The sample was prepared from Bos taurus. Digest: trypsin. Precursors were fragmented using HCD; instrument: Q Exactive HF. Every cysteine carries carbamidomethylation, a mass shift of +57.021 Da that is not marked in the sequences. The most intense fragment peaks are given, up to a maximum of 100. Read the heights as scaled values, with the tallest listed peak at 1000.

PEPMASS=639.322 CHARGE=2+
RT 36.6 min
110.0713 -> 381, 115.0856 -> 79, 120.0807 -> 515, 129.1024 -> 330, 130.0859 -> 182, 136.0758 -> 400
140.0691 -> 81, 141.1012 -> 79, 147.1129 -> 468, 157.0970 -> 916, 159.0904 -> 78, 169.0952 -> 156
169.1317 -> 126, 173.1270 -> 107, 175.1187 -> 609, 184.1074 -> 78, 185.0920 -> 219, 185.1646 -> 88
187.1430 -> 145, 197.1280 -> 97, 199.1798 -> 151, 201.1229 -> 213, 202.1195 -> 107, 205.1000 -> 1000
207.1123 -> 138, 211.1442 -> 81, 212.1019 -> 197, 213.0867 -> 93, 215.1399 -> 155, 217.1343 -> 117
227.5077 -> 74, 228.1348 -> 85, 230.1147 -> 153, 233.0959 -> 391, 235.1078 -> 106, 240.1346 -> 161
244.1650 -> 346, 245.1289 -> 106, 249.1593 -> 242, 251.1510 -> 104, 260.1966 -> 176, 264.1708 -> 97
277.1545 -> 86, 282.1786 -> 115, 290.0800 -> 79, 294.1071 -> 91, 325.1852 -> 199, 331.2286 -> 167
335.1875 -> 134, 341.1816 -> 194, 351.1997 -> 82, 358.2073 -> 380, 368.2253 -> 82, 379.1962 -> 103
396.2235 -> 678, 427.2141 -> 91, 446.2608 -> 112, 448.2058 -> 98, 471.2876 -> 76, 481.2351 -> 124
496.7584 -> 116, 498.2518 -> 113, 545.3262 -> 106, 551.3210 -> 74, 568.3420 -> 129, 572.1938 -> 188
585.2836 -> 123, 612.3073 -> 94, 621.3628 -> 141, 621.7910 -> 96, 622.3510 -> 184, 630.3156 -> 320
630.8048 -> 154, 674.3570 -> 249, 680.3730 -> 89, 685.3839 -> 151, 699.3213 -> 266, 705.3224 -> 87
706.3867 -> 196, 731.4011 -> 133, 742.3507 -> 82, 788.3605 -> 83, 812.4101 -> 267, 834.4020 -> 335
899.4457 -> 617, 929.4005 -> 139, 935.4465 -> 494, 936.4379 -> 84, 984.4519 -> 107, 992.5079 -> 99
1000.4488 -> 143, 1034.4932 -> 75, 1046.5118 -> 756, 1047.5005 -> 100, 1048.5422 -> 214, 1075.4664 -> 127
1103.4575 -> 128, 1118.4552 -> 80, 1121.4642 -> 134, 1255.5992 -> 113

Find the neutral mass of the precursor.
Taking the proton mass 1.00728 off the m/z and then multiplying by 2 gives 1276.629 Da.

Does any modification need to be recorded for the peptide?
Modifications to report: none.

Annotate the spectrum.
y1 +K	147.11
y2 +L	260.20
y3 +A	331.23
y4 +D	446.26
y5 +V	545.33
y7 +CE	834.40
y8 +T	935.45
y9 +L	1048.54
b2 +QT	230.11
y1-H2O	129.10
y1-NH3	130.09
b2-H2O	212.10
b2-NH3	213.09
b3-H2O	325.19
b4-NH3	427.21
b8-H2O	929.40
b9-H2O	1000.45
a2	202.12
p-H2O 2+	630.32
p-NH3 2+	630.80

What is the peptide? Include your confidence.
1) QTLTCEVDALK - 0.99

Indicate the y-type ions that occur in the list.
y1, y2, y3, y4, y5, y7, y8 and y9.

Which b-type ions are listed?
b2.